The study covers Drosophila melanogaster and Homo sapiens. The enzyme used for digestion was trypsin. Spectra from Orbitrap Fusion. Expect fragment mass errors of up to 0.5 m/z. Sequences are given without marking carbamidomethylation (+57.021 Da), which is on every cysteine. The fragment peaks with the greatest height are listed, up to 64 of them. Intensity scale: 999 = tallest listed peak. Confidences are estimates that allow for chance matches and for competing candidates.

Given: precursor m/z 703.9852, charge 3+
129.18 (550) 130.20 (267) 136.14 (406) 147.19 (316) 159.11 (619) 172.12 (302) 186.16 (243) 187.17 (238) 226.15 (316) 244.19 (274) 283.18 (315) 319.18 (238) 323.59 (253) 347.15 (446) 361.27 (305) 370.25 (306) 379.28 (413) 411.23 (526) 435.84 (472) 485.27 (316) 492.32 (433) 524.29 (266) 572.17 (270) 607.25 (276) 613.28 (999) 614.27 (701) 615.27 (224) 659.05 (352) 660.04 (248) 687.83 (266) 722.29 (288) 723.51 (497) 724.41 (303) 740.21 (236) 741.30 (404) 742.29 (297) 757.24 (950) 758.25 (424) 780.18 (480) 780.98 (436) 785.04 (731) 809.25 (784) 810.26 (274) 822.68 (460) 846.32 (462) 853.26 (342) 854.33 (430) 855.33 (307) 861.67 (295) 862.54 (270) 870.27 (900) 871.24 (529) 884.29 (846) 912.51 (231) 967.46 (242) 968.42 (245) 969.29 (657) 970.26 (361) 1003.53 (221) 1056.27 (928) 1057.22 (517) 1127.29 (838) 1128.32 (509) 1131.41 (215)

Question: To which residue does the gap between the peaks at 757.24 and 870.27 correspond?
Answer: Difference 113.03, in line with leucine or isoleucine (L/I) (residue mass 113.08).

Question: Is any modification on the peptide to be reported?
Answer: No.

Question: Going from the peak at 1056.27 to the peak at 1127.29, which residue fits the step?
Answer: The observed gap, 71.02, agrees with the residue mass of alanine (A), 71.04.

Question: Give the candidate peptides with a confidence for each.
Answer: WCPQGQLLASCSDDMTLK (prob. 0.99)

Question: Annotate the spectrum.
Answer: {"b6": 757.24, "y9": 1056.27, "b7": 870.27, "y10": 1127.29, "y7": 809.25, "y8": 969.29, "imm W": 159.11, "b7 isotope": 871.24, "y9 isotope": 1057.22, "y10 isotope": 1128.32, "b2": 347.15, "y4": 492.32, "b6 isotope": 758.25, "y13 2+": 741.30, "y8 isotope": 970.26, "y8 2+": 485.27, "y3": 361.27, "y6": 722.29, "y5": 607.25, "y7 isotope": 810.26, "b4": 572.17, "b6-NH3": 740.21}

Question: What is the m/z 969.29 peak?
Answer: That peak, m/z 969.29, is y8: the last 8 residues (CSDDMTLK), charge 1+.

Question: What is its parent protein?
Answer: F-box-like/WD repeat-containing protein ebi (ebi, Q95RJ9, Drosophila melanogaster), residues 542 to 559.

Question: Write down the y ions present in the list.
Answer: y3, y4, y5, y6, y7, y8, y9, y10 and y13.

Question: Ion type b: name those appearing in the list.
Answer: b2, b4, b6 and b7.